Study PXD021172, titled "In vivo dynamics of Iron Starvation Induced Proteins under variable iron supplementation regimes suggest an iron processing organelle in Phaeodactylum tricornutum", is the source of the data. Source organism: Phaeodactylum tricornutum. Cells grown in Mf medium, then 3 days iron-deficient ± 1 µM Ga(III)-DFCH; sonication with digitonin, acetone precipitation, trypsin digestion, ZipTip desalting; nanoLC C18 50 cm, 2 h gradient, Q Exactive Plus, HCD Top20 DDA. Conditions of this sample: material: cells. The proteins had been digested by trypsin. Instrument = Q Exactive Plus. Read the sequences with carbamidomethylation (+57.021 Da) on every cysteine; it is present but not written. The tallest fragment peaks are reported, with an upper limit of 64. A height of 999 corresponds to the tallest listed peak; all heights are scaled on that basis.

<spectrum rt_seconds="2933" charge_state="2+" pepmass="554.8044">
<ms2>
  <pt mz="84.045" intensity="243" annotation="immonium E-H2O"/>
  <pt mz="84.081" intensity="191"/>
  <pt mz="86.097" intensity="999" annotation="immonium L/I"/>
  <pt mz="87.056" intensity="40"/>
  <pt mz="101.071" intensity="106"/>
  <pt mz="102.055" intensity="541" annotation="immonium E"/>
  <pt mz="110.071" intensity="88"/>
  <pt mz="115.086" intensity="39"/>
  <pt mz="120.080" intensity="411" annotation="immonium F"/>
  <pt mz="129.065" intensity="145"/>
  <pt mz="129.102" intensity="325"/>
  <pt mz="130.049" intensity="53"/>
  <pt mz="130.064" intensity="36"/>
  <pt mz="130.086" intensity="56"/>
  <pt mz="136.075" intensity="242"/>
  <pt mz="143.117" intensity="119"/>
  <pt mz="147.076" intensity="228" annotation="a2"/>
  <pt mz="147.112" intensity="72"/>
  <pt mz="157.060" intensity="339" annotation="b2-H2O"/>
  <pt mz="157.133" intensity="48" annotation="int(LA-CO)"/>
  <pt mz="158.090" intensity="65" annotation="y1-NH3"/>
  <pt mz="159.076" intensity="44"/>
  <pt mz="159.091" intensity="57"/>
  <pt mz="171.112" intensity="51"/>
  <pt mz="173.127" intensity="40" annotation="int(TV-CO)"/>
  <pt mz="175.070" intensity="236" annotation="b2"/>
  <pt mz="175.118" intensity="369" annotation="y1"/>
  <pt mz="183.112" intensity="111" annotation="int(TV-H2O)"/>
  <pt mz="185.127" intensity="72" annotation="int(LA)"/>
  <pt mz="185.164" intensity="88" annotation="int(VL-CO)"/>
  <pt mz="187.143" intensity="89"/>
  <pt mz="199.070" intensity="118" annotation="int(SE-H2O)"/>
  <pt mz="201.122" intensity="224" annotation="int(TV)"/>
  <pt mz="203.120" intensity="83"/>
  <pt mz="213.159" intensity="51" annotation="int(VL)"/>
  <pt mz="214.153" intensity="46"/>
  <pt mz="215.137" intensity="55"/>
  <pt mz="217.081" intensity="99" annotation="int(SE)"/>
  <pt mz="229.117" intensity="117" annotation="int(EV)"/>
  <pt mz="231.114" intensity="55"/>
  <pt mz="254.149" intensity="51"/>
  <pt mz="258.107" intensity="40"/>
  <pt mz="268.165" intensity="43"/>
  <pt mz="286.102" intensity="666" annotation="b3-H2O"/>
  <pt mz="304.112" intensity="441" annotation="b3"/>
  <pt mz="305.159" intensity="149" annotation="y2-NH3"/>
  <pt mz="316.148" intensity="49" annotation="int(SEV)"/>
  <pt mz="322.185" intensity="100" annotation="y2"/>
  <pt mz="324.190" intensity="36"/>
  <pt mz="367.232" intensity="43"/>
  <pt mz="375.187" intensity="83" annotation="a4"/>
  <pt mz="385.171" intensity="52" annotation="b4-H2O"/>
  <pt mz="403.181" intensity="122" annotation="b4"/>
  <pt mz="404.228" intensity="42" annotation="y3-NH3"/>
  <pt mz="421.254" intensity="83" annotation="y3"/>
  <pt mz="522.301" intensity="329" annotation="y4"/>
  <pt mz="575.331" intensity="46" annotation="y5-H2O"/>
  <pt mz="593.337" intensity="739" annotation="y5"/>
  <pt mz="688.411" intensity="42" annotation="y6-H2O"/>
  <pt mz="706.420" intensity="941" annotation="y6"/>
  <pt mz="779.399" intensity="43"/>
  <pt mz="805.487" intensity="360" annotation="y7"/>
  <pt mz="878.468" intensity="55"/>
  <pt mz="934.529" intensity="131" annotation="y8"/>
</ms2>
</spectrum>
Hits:
- SSEVLATVFR, very high, 99%
Modifications: none; Molecular formula: C49H81N13O16; Precursor error: +1.6 ppm; Backbone bonds with an ion: 8 of 9; From protein: Aspartokinase (PHATRDRAFT_47956, B7G5H9); Taxon: Phaeodactylum tricornutum; Stretches of unproven order: none